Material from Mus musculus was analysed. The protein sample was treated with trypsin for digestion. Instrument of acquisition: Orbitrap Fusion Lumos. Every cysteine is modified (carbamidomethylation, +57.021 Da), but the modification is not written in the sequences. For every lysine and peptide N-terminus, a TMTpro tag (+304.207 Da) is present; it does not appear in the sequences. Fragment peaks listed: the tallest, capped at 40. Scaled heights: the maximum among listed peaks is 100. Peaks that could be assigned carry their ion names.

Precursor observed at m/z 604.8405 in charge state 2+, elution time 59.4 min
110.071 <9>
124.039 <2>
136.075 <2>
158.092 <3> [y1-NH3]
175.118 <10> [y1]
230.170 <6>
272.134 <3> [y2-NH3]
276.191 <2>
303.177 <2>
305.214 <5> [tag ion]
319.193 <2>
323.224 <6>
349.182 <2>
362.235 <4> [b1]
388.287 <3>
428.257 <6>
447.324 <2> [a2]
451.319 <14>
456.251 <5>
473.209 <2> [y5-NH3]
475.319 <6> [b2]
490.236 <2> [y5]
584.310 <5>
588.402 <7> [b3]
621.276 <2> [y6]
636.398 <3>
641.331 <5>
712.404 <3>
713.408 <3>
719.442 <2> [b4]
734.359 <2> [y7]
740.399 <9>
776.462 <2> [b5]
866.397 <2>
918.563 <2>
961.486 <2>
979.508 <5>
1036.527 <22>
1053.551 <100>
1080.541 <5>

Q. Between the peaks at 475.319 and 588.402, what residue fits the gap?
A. The spacing of 113.083 matches leucine or isoleucine (L/I), whose residue mass is 113.084.

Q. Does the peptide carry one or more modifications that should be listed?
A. None to report.

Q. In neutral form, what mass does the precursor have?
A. The calculation (m/z − 1.00728) × 2 returns 1207.666 Da.

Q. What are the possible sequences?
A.
1. GLIMGGSNR: very strong

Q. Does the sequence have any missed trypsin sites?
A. None.

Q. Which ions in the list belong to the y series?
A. y1, y5, y6 and y7.

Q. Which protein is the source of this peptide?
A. ATP-dependent RNA helicase DDX18 (Ddx18, Q8K363), residues 273 to 281.